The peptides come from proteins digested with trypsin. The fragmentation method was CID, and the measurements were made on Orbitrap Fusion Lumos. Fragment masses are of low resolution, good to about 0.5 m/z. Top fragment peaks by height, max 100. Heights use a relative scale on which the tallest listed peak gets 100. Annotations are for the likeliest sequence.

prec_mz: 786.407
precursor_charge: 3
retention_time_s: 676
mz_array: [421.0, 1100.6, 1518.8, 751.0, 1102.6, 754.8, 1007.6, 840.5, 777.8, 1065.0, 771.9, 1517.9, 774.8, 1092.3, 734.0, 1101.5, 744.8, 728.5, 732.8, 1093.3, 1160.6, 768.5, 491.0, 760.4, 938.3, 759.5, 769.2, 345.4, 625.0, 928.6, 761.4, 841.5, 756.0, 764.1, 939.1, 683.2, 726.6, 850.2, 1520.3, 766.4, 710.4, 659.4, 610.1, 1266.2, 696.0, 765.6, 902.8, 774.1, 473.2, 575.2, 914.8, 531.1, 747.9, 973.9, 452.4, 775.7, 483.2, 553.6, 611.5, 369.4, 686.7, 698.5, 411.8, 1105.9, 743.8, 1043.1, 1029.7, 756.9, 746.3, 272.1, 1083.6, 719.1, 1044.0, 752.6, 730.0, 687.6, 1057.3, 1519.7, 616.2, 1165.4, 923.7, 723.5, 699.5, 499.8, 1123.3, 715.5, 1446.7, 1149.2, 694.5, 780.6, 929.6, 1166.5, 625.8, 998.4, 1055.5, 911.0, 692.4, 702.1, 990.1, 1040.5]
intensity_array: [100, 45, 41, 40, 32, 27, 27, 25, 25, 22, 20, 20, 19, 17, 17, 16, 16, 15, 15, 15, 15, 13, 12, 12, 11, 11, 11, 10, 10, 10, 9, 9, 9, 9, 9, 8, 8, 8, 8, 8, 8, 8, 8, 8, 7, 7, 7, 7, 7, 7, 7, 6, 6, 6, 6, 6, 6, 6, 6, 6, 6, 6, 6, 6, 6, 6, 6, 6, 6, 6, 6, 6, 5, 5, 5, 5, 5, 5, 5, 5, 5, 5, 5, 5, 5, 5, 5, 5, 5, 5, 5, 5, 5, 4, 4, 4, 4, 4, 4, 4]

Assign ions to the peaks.
m/z 272.1: y2
m/z 483.2: y4
m/z 840.5: y5
m/z 421.0: y5(2+)
m/z 531.1: b2
m/z 659.4: b3
m/z 759.5: b11(2+)
m/z 728.5: y10(2+) or b15(3+)
m/z 938.3: b12(2+) or y6-NH3
m/z 1092.3: y7 or b15(2+)
m/z 841.5: y5+i

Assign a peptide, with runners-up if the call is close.
(tmt)-DWQEGGYTVHDK(tmt)PNPR (0.99)

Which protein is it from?
Long-chain-fatty-acid--CoA ligase 4 (Acsl4, Q9QUJ7), residues 501 to 516.